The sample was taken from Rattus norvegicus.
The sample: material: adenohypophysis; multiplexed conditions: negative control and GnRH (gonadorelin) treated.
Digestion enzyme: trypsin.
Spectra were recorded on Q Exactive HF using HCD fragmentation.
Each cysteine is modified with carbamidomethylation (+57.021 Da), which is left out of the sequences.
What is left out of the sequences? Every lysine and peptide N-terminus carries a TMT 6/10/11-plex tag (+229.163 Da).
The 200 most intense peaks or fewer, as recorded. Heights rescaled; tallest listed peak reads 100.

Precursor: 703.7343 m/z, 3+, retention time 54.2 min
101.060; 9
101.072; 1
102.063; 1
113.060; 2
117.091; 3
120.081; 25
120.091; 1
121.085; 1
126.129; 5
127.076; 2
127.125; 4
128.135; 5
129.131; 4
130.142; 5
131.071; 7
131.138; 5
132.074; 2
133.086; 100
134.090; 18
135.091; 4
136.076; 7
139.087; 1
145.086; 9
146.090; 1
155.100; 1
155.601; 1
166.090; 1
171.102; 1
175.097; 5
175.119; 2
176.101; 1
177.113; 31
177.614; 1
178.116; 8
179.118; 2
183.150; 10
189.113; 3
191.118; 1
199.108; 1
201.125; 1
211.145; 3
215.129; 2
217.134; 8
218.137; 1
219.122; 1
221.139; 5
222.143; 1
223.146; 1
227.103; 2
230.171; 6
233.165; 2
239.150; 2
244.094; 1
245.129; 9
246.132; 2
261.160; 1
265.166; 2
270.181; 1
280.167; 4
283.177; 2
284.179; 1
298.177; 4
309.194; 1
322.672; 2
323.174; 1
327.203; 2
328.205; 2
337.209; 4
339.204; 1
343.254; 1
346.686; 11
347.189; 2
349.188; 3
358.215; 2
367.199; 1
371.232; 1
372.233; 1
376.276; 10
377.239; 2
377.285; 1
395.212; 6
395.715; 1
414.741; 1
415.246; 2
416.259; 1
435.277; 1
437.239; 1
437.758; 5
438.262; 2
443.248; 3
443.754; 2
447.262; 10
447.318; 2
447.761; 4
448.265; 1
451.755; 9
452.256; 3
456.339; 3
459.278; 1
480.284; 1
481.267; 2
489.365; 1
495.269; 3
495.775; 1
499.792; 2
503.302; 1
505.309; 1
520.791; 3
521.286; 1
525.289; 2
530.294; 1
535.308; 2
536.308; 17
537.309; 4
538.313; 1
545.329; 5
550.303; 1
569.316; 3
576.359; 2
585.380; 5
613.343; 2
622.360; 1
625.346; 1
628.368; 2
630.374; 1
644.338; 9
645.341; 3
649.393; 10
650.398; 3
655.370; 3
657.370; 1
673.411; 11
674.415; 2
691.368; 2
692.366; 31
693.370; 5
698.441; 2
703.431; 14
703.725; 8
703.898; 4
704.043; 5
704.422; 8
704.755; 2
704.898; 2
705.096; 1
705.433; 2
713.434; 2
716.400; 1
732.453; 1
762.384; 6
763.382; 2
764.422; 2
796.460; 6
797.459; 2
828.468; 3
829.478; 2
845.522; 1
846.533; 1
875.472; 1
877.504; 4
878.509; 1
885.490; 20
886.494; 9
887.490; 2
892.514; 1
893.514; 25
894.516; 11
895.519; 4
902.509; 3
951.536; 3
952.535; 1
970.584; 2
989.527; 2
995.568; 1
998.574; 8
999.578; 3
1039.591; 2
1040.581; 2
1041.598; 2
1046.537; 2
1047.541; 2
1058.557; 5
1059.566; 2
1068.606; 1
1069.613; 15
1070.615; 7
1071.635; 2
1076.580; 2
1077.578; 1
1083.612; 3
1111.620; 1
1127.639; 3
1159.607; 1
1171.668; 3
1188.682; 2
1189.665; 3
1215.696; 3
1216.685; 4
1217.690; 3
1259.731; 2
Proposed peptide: LLEQN(+0.98)GLAFPFICK 98%
Molecular formula: C93[13C]8H159N19[15N]2O25S | Intensity explained: 31% | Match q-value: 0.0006 | Measured neutral mass: 2108.181 Da
Matched peaks: {"101.072": "Imm-Q", "120.081": "Imm-F", "121.085": "Imm-F 13C", "126.129": "reporter", "127.125": "reporter", "128.135": "reporter", "129.131": "reporter", "130.142": "reporter", "131.138": "reporter", "230.171": "intact tag", "343.254": "b1+", "358.215": "int(PFI)", "376.276": "y1+", "447.262": "y5++", "447.761": "y5++ 13C", "448.265": "y5++ 13C2", "456.339": "b2+", "520.791": "y6++", "536.308": "y2+", "537.309": "y2+ 13C", "538.313": "y2+ 13C2", "585.380": "b3+", "649.393": "y3+", "650.398": "y3+ 13C", "713.434": "b4+", "796.460": "y4+", "797.459": "y4+ 13C", "828.468": "b5+", "829.478": "b5+ 13C", "885.490": "b6+", "886.494": "b6+ 13C", "887.490": "b6+ 13C2", "893.514": "y5+", "894.516": "y5+ 13C", "895.519": "y5+ 13C2", "970.584": "a7+", "998.574": "b7+", "999.578": "b7+ 13C", "1040.581": "y6+", "1069.613": "b8+", "1070.615": "b8+ 13C", "1111.620": "y7+", "1188.682": "a9+", "1216.685": "b9+", "1217.690": "b9+ 13C"}